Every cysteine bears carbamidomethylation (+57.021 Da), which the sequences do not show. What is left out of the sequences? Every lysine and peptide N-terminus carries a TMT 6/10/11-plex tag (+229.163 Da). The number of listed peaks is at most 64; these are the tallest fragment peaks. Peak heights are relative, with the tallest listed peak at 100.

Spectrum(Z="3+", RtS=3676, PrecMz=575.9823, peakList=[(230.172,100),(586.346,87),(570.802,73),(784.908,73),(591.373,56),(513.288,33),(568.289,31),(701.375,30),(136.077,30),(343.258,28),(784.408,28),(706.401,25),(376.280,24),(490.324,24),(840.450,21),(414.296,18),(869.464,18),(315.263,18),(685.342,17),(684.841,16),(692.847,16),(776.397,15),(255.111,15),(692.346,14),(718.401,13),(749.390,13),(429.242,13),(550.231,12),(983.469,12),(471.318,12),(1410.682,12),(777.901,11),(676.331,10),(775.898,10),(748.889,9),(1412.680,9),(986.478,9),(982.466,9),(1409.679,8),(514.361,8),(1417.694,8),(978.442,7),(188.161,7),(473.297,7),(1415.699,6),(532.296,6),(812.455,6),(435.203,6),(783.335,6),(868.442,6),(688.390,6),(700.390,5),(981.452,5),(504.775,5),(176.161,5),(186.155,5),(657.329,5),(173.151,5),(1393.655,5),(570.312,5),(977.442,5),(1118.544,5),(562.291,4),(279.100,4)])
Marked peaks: imm(Y) = 136.077, intact tag = 230.172, internal YD = 279.100, a1 = 315.263, b1 = 343.258, y1 = 376.280, b2 = 414.296, b6²⁺ = 429.242, internal DRY = 435.203, b3 = 471.318, y2-NH3 = 473.297, y2 = 490.324, y6-NH3²⁺ = 504.775, y6²⁺ = 513.288, internal DDRY = 550.231, y7-NH3²⁺ = 562.291, b8²⁺ = 568.289, p-NH3³⁺ = 570.312, y7²⁺ = 570.802, b4 = 586.346, y3 = 591.373, y4-H2O = 688.390, y10²⁺ = 692.346, y10²⁺ iso1 = 692.847, b5 = 701.375, y4 = 706.401, b6-NH3 = 840.450, y5 = 869.464, b8-NH3 = 1118.544
Sequence: LAGDDRYDTNK (prob. 99%)
Modifications: only the fixed ones; Molecular formula: C68[13C]8H122N18[15N]2O25; Mass error: +8.8 ppm; Explained intensity: 65%; Bonds covered: 10 of 10; Protein's organism: Desulfitobacterium hafniense; Observed mass: 1724.925 Da; Order taken from the database: none

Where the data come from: Source organism: Desulfitobacterium hafniense DCB-2. Conditions of this sample: strain: DCB-2; material: cells; extract: OFF-Gel peptide fraction; fraction: 02. Enzymatic digestion was performed using trypsin. MS instrument: Orbitrap Fusion Lumos | fragmentation: HCD.